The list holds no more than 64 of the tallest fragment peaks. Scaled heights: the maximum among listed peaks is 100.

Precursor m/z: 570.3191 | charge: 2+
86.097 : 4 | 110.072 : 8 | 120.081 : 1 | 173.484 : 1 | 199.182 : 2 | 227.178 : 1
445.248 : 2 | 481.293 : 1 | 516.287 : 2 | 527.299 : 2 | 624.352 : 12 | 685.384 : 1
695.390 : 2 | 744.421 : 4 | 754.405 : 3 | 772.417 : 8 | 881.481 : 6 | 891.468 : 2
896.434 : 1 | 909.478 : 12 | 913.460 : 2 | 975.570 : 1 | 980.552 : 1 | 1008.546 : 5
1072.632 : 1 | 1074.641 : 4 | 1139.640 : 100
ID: RLPNFGSHVL
Conf.: 0.99
Cleavages seen: 5 of 9; From protein: GTPase-activating protein and VPS9 domain-containing protein 1 (GAPVD1, Q14C86); Protein's organism: Homo sapiens; Observed mass: 1138.624 Da; Order taken from the database: R1-N4, F5-G6
Fragment ions:
- b4, 481.293
- b6 +FG, 685.384
- b7 +S, 772.417
- b8 +H, 909.478
- b9 +V, 1008.546
- b7-18, 754.405
- b8-18, 891.468
- a7, 744.421
- a8, 881.481
- a9, 980.552
- p, 1139.640
- immonium L/I, 86.097
- immonium H, 110.072
- immonium F, 120.081

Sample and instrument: Taxonomy: Homo sapiens. Sample conditions: run type: fraction series; strain: SK-N-MC expressing HLA-A*02:01; material: cells; health: Ewing sarcoma; treatment: untreated; extract: HLA class I peptides (bb7.2 immunoprecipitation); fraction: 3. Keep in mind that nobody digested this sample with a protease before measuring it. Run on Orbitrap Fusion.